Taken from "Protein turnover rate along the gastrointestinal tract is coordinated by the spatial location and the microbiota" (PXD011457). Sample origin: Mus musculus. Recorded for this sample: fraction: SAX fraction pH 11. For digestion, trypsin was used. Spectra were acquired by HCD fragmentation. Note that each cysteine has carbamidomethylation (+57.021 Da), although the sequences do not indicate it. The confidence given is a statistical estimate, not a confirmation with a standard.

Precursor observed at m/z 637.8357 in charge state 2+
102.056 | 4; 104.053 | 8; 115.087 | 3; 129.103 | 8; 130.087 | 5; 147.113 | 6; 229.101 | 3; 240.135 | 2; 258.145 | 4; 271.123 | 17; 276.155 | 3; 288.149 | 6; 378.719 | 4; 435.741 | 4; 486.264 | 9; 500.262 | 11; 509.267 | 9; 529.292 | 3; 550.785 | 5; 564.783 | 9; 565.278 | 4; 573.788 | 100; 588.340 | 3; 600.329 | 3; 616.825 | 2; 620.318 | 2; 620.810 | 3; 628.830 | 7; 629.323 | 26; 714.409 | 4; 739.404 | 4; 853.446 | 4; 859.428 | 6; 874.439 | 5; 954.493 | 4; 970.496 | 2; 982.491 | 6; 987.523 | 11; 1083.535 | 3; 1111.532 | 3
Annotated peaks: y1 +K (147.113) | y2 +E (276.155) | y7 (874.439) | y8 +I (987.523) | b2 +MR (288.149) | b4 +IQ (529.292) | b5 +A (600.329) | b6^2 +R (378.719) | b7^2 +N (435.741) | b8^2 +E (500.262) | b9^2 +E (564.783) | y1-H2O (129.103) | y1-NH3 (130.087) | y2-H2O (258.145) | y8-NH3 (970.496) | b2-NH3 (271.123) | b6-NH3 (739.404) | b7-NH3 (853.446) | b8-NH3 (982.491) | b9-NH3 (1111.532) | precursor-H2O^2 (628.830) | precursor-NH3^2 (629.323) | imm(E) (102.056) | imm(M) (104.053)
Shortlist:
- MRIQARNEEK - confident, 99%
Mods: none | Calculated mass: 1273.6561 Da | Precursor error: +0.6 ppm | Share of listed intensity explained: 51% | Backbone bonds with an ion: 8 of 9 | From protein: Myb-binding protein 1A (Mybbp1a, Q7TPV4) | Protein positions: 801-810 | Species: Mus musculus | Precursor neutral mass: 1273.657 Da | Order not fixed by the main ion series: M1-R2